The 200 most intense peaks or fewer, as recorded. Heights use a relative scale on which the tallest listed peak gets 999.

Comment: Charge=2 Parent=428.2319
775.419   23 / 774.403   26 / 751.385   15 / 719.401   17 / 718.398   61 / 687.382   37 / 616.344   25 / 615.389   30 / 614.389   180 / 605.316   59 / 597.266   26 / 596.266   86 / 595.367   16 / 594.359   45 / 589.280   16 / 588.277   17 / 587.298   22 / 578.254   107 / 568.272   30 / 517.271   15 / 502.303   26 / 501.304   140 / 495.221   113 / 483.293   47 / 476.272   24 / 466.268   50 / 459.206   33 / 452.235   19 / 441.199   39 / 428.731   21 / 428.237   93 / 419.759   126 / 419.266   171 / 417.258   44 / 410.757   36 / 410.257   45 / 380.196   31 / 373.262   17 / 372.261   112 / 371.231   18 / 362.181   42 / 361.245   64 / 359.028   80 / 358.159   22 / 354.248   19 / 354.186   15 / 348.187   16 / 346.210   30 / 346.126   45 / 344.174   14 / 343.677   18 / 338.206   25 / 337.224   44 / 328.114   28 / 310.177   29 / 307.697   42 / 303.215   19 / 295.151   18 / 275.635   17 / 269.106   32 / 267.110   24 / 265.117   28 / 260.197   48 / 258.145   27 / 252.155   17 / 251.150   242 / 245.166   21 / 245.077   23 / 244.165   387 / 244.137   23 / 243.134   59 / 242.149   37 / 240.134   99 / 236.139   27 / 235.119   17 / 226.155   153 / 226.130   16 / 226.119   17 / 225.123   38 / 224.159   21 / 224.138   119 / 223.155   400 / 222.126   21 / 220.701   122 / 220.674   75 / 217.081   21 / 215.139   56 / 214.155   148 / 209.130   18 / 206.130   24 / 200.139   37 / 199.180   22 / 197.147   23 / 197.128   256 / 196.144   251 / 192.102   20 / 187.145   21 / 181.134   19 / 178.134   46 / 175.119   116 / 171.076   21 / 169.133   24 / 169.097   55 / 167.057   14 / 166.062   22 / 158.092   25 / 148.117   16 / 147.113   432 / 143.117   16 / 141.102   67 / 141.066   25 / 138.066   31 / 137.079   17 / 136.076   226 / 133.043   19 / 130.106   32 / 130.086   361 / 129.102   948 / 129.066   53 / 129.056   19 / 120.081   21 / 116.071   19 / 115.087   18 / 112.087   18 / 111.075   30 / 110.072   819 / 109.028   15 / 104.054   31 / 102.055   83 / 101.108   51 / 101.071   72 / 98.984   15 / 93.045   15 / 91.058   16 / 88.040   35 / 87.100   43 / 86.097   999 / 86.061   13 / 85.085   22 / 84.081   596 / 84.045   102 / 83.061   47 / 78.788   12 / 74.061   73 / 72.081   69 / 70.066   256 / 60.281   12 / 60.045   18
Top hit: HIEDTLK
Assignment confidence: near certain, 99%
Mods: none
Theoretical neutral mass: 854.4498 Da
Precursor mass error: -0.6 ppm
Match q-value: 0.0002
Organism: Plasmodium falciparum
Measured neutral mass: 854.449 Da
Residues whose order the peaks leave open: none
Ion assignments:
- 147.113: y1
- 260.197: y2
- 361.245: y3
- 476.272: y4
- 605.316: y5
- 718.398: y6
- 251.150: b2
- 380.196: b3
- 495.221: b4
- 596.266: b5
- 129.102: y1-H2O
- 130.086: y1-NH3
- 587.298: y5-H2O
- 362.181: b3-H2O
- 578.254: b5-H2O
- 223.155: a2
- 568.272: a5
- 328.114: internal EDT-H2O
- 346.126: internal EDT
- 358.159: internal IED
- 459.206: internal IEDT
- 74.061: imm(T)
- 84.045: imm(E-H2O)
- 84.081: imm(K-NH3)
- 86.097: imm(L/I)
- 88.040: imm(D)
- 101.108: imm(K)
- 102.055: imm(E)
- 110.072: imm(H)
- 85.085: imm(K-NH3) 13C
- 87.100: imm(L/I) 13C
- 111.075: imm(H) 13C
- 130.106: y1-H2O 13C
- 148.117: y1 13C
- 224.159: a2 13C
- 252.155: b2 13C
- 597.266: b5 13C
- 719.401: y6 13C

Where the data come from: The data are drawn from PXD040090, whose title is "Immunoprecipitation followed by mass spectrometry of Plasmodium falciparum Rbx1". Source organism: Plasmodium falciparum 3D7. Interaction partners of the Plasmodium falciparum RING-box protein Rbx1 were identified by Myc-Trap immunoprecipitation from parasites episomally expressing myc-tagged PfRbx1. Wild type D10 parasites processed the same way served as the control, with three experiments each. Protease: trypsin. For these measurements the instrument was Q Exactive HF and fragmentation was done by HCD.